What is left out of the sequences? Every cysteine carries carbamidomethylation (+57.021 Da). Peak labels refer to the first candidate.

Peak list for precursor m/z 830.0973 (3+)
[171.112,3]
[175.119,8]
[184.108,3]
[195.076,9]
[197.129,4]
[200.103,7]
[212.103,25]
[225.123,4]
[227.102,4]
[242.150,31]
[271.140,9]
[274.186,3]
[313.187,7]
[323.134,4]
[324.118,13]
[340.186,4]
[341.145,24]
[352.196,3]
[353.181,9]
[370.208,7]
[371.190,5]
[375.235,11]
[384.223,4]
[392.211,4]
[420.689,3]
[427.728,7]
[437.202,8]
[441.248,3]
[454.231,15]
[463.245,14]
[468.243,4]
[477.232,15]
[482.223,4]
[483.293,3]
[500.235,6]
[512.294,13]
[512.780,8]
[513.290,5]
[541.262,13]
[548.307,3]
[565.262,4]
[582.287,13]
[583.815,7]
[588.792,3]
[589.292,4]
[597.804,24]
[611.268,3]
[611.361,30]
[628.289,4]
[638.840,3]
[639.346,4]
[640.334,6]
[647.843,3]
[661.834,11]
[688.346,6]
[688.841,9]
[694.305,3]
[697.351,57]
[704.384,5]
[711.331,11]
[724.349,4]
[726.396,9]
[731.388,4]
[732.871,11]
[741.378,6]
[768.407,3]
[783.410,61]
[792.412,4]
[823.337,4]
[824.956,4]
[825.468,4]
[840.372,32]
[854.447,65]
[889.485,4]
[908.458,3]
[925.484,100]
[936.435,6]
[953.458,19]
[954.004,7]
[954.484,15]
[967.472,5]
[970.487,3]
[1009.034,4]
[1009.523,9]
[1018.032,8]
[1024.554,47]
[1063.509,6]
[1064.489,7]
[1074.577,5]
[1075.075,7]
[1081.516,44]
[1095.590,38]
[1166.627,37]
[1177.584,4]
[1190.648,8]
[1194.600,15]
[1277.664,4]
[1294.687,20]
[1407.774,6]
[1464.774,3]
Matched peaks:
- 175.119: y1 +R
- 274.186: y2 +V
- 375.235: y3 +T
- 512.294: y4 +H
- 611.361: y5 +V
- 726.396: y6 +D
- 783.410: y7 +G
- 392.211: y7++
- 854.447: y8 +A
- 427.728: y8++
- 925.484: y9 +A
- 463.245: y9++
- 1024.554: y10 +V
- 512.780: y10++
- 1095.590: y11 +A
- 1166.627: y12 +A
- 583.815: y12++
- 1294.687: y13 +Q
- 647.843: y13++
- 1407.774: y14 +I
- 704.384: y14++
- 824.956: y16++ +LQ
- 889.485: y17++ +E
- 954.004: y18++ +E
- 1018.032: y19++ +Q
- 1074.577: y20++ +L
- 212.103: b2 +NP
- 341.145: b3 +E
- 454.231: b4 +L
- 582.287: b5 +Q
- 711.331: b6 +E
- 840.372: b7 +E
- 953.458: b8 +L
- 1081.516: b9 +Q
- 1194.600: b10 +I
- 908.458: y9-NH3
- 1277.664: y13-NH3
- 638.840: y13-H2O++
- 1009.034: y19-H2O++
- 1009.523: y19-NH3++
- 195.076: b2-NH3
- 323.134: b3-H2O
- 324.118: b3-NH3
- 437.202: b4-NH3
- 565.262: b5-NH3
- 694.305: b6-NH3
- 936.435: b8-NH3
- 1063.509: b9-H2O
- 1064.489: b9-NH3
- 184.108: a2
- 171.112: AV internal
- 200.103: QA internal
- 227.102: PE internal
- 242.150: LQ internal
- 271.140: QAA internal
- 313.187: IQA internal
- 340.186: PEL internal
- 353.181: ELQ-H2O internal
- 370.208: QIQ internal
- 371.190: ELQ internal
- 384.223: IQAA internal
- 441.248: QIQA internal
- 468.243: PELQ internal
- 483.293: LQIQ internal
- 500.235: ELQE internal
- 639.346: y13-H2O++ 13C
- 1075.075: y20++ 13C
Possible identities:
1. NPELQEELQIQAAVAAGDVHTVR | probable, 90%
2. PNELQEELQIQAAVAAGDVHTVR | unlikely, 10%
The peaks leave doubt about the order of one residue pair.
Formula: C106H174N32O37
Monoisotopic mass: 2487.2718 Da
Share of listed intensity explained: 78%
Bond coverage: 21 of 22
Protein match: Ankyrin repeat and SOCS box protein 7 (ASB7, Q9H672)
Neutral mass: 2487.270 Da
Stretches of unproven order: N1-P2

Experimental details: Sample: Homo sapiens. Enzyme used for proteolysis: trypsin. MS2 fragmentation method: HCD.